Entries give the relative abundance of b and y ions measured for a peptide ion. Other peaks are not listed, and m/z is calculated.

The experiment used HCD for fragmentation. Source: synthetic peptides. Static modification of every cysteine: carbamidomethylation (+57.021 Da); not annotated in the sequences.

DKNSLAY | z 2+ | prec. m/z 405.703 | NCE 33
182.081 100 y1
244.129 6 b2
253.118 15 y2
315.166 13 b6++
358.172 10 b3
445.204 17 b4
558.288 8 b5
567.277 2 y5
629.325 4 b6

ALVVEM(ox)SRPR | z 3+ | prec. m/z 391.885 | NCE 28
175.119 2 y1
185.128 23 b2
272.172 4 y2
284.197 2 b3
331.674 4 y5++
396.195 14 y6++
445.729 57 y7++
495.263 100 y8++
551.805 5 y9++
791.383 1 y6

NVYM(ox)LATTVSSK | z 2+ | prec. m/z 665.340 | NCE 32
147.113 13 y1
214.119 78 b2
234.145 16 y2
321.177 49 y3
377.182 38 b3
420.245 17 y4
477.252 7 y9++
521.293 25 y5
524.217 15 b4
558.784 21 y10++
622.341 50 y6
637.301 4 b5
693.378 83 y7
708.339 3 b6
806.462 100 y8
953.497 41 y9
1116.561 55 y10

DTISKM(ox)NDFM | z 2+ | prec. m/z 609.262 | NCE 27
150.058 63 y1
217.082 52 b2
297.127 33 y2
330.166 13 b3
403.689 6 b7++
417.198 10 b4
461.203 32 b8++
501.225 19 y8++
801.327 20 y6
806.371 10 b7
888.359 100 y7
921.398 100 b8
1001.443 26 y8
1068.467 21 b9

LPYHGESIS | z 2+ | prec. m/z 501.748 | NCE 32
106.050 50 y1
110.071 12 immonium H
211.144 7 b2
219.134 7 y2
349.169 4 b6++
374.207 2 b3
392.685 14 b7++
445.206 2 y8++
511.266 15 b4
568.288 5 b5
629.289 6 y6
697.330 22 b6
784.362 100 b7
792.352 5 y7
889.405 15 y8
897.446 9 b8

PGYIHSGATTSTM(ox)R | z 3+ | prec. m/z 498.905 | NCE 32
155.081 52 b2
175.119 19 y1
212.105 6 y3++
284.648 100 b5++
306.145 5 y5++
318.145 62 b3
322.154 7 y2
328.164 47 b6++
356.668 72 y6++
392.187 54 y7++
420.698 5 y8++
423.202 32 y3
431.229 32 b4
442.717 19 b9++
493.241 38 b10++
510.234 82 y4
532.743 57 y10++
568.288 31 b5
589.285 15 y11++
611.282 85 y5
655.320 4 b6
670.817 10 y12++
699.328 82 y13++
712.329 69 y6
783.367 46 y7
840.388 49 y8
884.426 11 b9
927.420 58 y9
1064.479 11 y10